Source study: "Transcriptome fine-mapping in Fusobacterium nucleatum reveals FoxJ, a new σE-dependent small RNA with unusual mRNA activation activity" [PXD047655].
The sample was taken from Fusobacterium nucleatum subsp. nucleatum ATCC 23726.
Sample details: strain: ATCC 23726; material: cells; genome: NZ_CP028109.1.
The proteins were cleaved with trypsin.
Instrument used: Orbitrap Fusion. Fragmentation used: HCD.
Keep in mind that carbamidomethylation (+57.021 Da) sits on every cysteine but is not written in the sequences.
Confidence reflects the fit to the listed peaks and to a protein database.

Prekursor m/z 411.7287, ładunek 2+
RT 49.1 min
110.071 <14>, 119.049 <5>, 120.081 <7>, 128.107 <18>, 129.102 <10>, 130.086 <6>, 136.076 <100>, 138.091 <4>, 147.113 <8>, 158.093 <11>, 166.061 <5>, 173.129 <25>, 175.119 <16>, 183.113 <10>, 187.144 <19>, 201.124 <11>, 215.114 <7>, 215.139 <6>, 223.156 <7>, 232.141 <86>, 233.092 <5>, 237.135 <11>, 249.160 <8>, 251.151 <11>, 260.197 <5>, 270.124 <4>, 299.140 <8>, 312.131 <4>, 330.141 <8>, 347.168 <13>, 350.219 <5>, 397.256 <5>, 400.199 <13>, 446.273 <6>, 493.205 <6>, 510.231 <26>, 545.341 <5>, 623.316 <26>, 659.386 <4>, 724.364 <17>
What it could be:
  YNVAISR 98%
Monoisotopic mass: 821.4396 Da; From protein: Disulfide isomerase (HMPREF0397_0026, D5R9Z1); Measured neutral mass: 821.443 Da; Order not fixed by the main ion series: A4-S6
Peak labels:
m/z 175.119: y1
m/z 446.273: y4
m/z 545.341: y5
m/z 659.386: y6
m/z 158.093: y1-NH3
m/z 136.076: imm(Y)
Further peaks fit a co-eluting peptide: VTLYDGR, 2+, precursor 412.22. Ions: b2 201.124, y2 232.141, y3 347.168, y4 510.231, y5 623.316, y6 724.364